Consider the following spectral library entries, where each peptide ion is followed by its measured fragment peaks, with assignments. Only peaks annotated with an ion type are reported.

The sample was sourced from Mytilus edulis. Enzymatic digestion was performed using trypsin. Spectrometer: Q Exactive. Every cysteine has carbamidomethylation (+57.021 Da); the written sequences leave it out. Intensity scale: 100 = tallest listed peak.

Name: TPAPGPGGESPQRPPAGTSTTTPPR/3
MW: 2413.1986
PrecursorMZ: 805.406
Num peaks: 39
169.096 8 PA internal
171.113 14 a2
175.117 2 y1
199.107 30 b2
212.102 8 GPG internal
226.117 2 PQ internal
230.112 8 AGT internal
252.133 12 b3-H2O
255.144 2 y2-NH3
270.144 21 b3
341.143 4 PGGE internal
352.197 15 y3-NH3
369.223 9 y3
406.206 3 b5-H2O
424.216 4 b5
428.175 3 PGGES internal
495.220 7 PGPGGE internal
591.807 8 y12(2+)
592.309 10 y12(2+) 13C
715.693 68 y22(3+)
716.026 100 y22(3+) 13C
739.368 10 y23(3+)
739.709 18 y23(3+) 13C
782.414 34 y15(2+)
799.390 3 precursor-H2O(3+)
825.929 42 y16(2+)
917.456 4 y9
918.967 17 y18(2+)
947.468 30 y19(2+)
995.999 32 y20(2+)
996.501 48 y20(2+) 13C
1016.004 4 y21-NH3(2+)
1024.509 52 y21(2+)
1064.523 8 y22-NH3(2+)
1073.036 97 y22(2+)
1085.546 8 y11
1108.555 25 y23(2+)
1109.055 48 y23(2+) 13C
1182.599 29 y12
Posterior probability: 99%

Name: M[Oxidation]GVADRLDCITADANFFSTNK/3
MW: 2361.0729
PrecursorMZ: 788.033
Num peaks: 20
177.069 15 a2
205.063 21 b2
228.133 19 GVA internal
240.134 52 b3-CH4SO
261.156 28 y2
276.136 20 a3
304.130 30 b3
449.234 81 y4
517.719 20 b9(2+)
596.299 31 y5
857.409 34 y7
874.402 35 b8
928.445 63 y8
970.437 31 b9-CH4SO
1029.979 24 y18(2+)
1034.441 100 b9
1043.475 99 y9
1114.515 95 y10
1147.524 27 b10
1215.561 63 y11
Posterior probability: 99%